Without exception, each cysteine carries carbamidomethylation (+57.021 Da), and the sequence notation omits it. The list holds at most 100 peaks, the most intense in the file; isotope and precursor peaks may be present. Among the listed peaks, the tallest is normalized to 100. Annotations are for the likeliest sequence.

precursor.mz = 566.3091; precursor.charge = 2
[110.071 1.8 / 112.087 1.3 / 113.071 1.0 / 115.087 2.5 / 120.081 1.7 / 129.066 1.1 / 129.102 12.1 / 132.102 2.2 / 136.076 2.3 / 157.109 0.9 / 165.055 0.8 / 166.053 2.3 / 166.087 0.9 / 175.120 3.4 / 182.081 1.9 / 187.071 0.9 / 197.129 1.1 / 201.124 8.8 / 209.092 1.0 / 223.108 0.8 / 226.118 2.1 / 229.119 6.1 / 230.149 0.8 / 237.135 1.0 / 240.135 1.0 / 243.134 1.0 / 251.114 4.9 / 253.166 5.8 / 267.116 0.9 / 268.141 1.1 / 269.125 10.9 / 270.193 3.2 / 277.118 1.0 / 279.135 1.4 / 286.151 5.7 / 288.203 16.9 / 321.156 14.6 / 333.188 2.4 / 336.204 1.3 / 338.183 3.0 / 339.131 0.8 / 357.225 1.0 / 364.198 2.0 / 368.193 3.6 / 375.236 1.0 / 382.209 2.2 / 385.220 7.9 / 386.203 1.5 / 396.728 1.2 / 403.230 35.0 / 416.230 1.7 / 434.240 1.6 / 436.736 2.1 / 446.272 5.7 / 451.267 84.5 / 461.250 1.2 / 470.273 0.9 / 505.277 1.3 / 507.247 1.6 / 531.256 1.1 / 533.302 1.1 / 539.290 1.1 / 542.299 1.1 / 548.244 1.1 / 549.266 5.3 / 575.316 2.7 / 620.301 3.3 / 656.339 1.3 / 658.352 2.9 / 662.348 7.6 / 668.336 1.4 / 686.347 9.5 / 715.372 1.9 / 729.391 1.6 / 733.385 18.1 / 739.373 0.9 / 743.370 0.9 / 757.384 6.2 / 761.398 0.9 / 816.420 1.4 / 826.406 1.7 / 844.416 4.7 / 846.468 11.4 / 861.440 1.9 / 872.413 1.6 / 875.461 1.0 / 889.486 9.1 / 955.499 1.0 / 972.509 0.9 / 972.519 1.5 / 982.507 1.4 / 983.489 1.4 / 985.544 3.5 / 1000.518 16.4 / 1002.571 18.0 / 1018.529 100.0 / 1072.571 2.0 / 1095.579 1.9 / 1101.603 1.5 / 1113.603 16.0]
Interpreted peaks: y1 = 132.102; y2 = 288.203; y3 = 375.236; y4 = 446.272; y5 = 575.316; y6 = 662.348; y7 = 733.385; y8 = 846.468; y9 = 1002.571; b2 = 286.151; b4 = 470.273; b6 = 686.347; b7 = 757.384; b8 = 844.416; b9 = 1000.518; y2-H2O = 270.193; y3-H2O = 357.225; y7-H2O = 715.372; y9-NH3 = 985.544; b2-H2O = 268.141; b2-NH3 = 269.125; b3-NH3 = 382.209; b5-H2O = 539.290; b6-H2O = 668.336; b7-H2O = 739.373; b8-H2O = 826.406; b9-H2O = 982.507; b9-NH3 = 983.489; a6 = 658.352; a7 = 729.391; a8 = 816.420; a9 = 972.519; immonium R-NH3 = 112.087
Ranked matches:
1) ERIASEASRL | high, 99%
Molecular formula: C46H82N16O17
Calculated mass: 1130.6044 Da
Observed mass: 1130.604 Da
Order not shown by the fragments: none

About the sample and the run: Sample origin: Caenorhabditis elegans. Experimental condition: strain: syp-4::ha(ie29); gfp::cosa-1(meIs8); genotype: HA-tagged SYP-4, GFP-tagged COSA-1; material: meiotic nuclei from germline; time: young adult (48 hours after L1); medium: peptone-enriched nematode growth medium with E. coli OP50; treatment: bait: anti-HA antibody (SYP-4::HA); extract: anti-HA immunoprecipitation, in-gel digestion. Peptides were produced with chymotrypsin as the protease.